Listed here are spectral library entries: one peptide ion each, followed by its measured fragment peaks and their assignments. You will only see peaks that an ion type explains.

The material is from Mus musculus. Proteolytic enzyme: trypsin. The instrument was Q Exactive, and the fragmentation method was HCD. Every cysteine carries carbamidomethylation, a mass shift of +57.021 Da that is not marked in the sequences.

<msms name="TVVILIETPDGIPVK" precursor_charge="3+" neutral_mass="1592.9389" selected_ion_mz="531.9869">
<mz_values>129.103 130.087 147.113 169.134 173.129 185.165 197.130 199.181 201.124 213.086 213.161 227.176 270.110 300.191 326.243 343.234 354.210 363.213 413.277 513.342 526.362 628.366 725.421 937.491</mz_values>
<intensity_values>46 12 39 9 100 34 8 41 59 10 30 17 8 12 14 96 8 57 36 13 18 28 66 14</intensity_values>
<label>"y1-H2O+" "y1-NH3+" "y1+" "int(PV-CO)" "a2+" "int(VI-CO)" "int(PV)" "int(IL-CO)" "b2+" "int(PD)" "int(VI)" "int(IL)" "int(PDG)" "b3+" "int(VIL)" "y3+" "y7-H2O++" "y7++" "b4+" "y5+" "b5+" "y6+" "y7+" "y9-H2O+"</label>
</msms>
Match confidence: 99%

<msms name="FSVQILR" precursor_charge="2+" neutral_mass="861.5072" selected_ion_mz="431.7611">
<mz_values>72.082 84.045 86.097 120.081 159.114 175.119 187.109 207.114 217.099 228.135 235.107 271.179 288.204 314.714 316.166 401.287 529.346 628.415 715.448</mz_values>
<intensity_values>40 3 45 100 3 14 2 26 7 3 16 2 8 2 6 15 26 18 9</intensity_values>
<label>"imm V" "imm Q-NH3" "imm L/I" "imm F" "int(SV-CO)" "y1+" "int(SV)" "a2+" "b2-H2O+" "int(VQ)" "b2+" "y2-NH3+" "y2+" "y5++" "b3-H2O+" "y3+" "y4+" "y5+" "y6+"</label>
</msms>
Match confidence: 99%

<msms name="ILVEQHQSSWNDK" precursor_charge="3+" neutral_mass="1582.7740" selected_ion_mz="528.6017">
<mz_values>110.072 129.103 130.087 147.113 199.181 227.176 258.110 262.141 376.185 501.226 556.250 556.745 565.256 620.770 629.777 670.799 679.312 735.853 864.385 1001.443</mz_values>
<intensity_values>31 34 13 21 100 36 9 17 8 15 12 21 8 13 9 9 71 33 11 15</intensity_values>
<label>"imm H" "y1-H2O+" "y1-NH3+" "y1+" "a2+" "b2+" "int(EQ)" "y2+" "y3+" "y8++" "y9-H2O++" "y9-NH3++" "y9++" "y10-H2O++" "y10++" "y11-NH3++" "y11++" "y12++" "y7+" "y8+"</label>
</msms>
Match confidence: 99%

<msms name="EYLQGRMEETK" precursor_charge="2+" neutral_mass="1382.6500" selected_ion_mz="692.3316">
<mz_values>101.072 102.056 129.103 130.087 136.076 147.113 248.161 265.119 275.104 293.114 359.195 388.183 406.201 546.281 627.809 683.329 850.416 978.463 989.443 1007.460 1074.529 1091.546 1118.501 1136.512 1219.548</mz_values>
<intensity_values>9 7 55 29 20 44 94 50 10 50 6 8 6 36 21 100 34 28 7 10 7 28 9 54 10</intensity_values>
<label>"imm Q" "a1+" "y1-H2O+" "y1-NH3+" "imm Y" "y1+" "y2+" "a2+" "b2-H2O+" "b2+" "y3-H2O+" "b3-H2O+" "b3+" "y9++" "y10++" "p-H2O++" "y7+" "y8+" "b8-H2O+" "b8+" "y9-NH3+" "y9+" "b9-H2O+" "b9+" "b10-H2O+"</label>
</msms>
Match confidence: 99%

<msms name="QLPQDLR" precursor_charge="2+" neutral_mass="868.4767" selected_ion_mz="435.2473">
<mz_values>70.066 86.097 175.120 214.155 224.140 288.204 314.675 341.145 426.240 628.343</mz_values>
<intensity_values>41 58 17 80 28 67 100 17 18 62</intensity_values>
<label>"imm P" "imm L/I" "y1+" "a2+" "b2-H2O+" "y2+" "y5++" "int(PQD)" "p-H2O++" "y5+"</label>
</msms>
Match confidence: 95%